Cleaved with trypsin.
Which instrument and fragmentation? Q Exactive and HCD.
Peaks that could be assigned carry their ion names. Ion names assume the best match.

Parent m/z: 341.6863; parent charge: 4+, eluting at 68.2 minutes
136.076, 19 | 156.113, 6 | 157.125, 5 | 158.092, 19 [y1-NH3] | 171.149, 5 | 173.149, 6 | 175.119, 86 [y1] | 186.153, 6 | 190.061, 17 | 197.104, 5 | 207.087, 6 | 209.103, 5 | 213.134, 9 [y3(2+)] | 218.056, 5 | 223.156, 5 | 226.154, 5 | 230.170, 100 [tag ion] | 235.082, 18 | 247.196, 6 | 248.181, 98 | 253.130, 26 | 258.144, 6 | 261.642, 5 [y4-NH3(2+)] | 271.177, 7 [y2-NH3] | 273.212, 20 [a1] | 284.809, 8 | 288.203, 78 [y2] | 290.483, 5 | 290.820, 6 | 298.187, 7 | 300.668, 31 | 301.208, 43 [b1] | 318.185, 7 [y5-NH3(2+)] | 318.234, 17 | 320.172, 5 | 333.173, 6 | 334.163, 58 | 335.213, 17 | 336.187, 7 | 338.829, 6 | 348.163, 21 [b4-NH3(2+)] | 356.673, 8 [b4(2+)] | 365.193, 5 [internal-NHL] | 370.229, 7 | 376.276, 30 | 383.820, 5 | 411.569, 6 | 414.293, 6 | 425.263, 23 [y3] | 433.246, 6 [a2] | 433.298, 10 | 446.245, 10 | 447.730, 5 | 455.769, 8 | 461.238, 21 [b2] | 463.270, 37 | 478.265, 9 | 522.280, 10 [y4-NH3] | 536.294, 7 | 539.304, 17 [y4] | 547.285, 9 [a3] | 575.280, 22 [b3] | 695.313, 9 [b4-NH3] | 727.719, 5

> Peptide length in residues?
9 residues long.

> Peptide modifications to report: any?
Yes. Modification entry: a TMT 6/10/11-plex tag on the N-terminus and carbamidomethylation on C2.

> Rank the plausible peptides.
[TMT6plex]-AC[Carbamidomethyl]NHLNHLR (prob. 99%)

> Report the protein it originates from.
Zinc finger protein 331 (ZNF331, Q9NQX6), residues 447 to 455.